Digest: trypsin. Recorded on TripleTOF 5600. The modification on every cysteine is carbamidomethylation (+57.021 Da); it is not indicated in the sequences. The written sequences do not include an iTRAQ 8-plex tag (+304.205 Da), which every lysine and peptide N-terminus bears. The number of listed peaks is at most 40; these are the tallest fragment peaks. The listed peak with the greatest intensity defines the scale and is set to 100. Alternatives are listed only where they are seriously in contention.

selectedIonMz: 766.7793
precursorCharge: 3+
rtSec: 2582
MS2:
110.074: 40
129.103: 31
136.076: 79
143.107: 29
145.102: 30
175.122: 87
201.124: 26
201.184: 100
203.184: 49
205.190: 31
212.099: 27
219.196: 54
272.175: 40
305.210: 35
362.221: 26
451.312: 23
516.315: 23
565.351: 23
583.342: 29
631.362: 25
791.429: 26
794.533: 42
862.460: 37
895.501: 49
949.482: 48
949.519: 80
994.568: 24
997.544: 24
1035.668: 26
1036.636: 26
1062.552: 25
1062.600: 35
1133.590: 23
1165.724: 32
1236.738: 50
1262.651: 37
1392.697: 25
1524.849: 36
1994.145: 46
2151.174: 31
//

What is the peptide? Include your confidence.
1. GKIEEALSAFQELVR (prob. 0.99)

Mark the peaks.
175.12: y1 | 516.32: y4 | 791.43: y6 | 949.52: y8 | 1062.60: y9 | 1262.65: y11 | 794.53: b2 | 1165.72: b5 | 1236.74: b6

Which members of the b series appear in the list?
b2, b5 and b6.

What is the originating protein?
Aspartate beta-hydroxylase (ASPH, A0ABI7WJA8), residues 375 to 389.

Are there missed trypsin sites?
Missed cleavages: 1; C-terminal to K2.

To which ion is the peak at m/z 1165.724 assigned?
m/z 1165.724 is assigned as b5, that is, the first 5 residues (GKIEE), charge 1+.